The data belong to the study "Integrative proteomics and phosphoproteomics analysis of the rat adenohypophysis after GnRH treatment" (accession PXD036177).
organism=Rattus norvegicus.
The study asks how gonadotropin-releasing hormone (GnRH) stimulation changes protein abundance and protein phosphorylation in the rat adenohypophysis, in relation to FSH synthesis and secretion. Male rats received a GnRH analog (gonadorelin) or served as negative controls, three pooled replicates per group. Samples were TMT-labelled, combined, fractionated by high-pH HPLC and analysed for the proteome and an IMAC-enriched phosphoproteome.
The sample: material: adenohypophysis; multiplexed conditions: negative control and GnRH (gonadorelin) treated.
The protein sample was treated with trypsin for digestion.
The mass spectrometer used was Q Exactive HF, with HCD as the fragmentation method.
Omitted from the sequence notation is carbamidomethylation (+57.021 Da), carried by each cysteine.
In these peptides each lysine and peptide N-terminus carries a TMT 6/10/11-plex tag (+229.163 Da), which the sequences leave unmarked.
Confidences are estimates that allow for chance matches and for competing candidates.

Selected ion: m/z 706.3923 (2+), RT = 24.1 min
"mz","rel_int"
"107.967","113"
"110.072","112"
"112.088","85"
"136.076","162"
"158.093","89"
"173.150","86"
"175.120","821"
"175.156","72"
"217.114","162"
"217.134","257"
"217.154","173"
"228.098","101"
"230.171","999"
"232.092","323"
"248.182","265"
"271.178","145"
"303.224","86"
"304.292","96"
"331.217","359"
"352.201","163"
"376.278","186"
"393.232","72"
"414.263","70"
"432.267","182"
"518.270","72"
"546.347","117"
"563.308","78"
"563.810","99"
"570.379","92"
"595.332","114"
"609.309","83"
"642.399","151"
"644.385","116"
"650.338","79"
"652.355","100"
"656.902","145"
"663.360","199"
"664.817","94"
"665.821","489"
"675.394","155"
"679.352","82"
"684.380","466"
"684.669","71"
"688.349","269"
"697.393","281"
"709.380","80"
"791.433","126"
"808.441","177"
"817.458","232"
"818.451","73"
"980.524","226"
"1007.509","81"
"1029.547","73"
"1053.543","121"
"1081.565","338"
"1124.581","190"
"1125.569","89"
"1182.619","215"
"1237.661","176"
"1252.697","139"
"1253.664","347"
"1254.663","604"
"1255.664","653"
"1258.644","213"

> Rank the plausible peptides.
TTYGGVSGTAIR (99%)

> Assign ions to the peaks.
175.12 y1, 817.46 y9, 980.52 y10, 1081.57 y11, 331.22 b1, 432.27 b2, 595.33 b3, 652.36 b4, 709.38 b5, 808.44 b6, 1053.54 b9, 1124.58 b10, 1237.66 b11, 158.09 y1-NH3, 271.18 y2-NH3, 414.26 b2-H2O, 303.22 a1, 697.39 precursor-H2O²⁺, 112.09 immonium R-NH3, 136.08 immonium Y, 230.17 tag ion

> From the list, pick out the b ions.
b1, b2, b3, b4, b5, b6, b9, b10 and b11.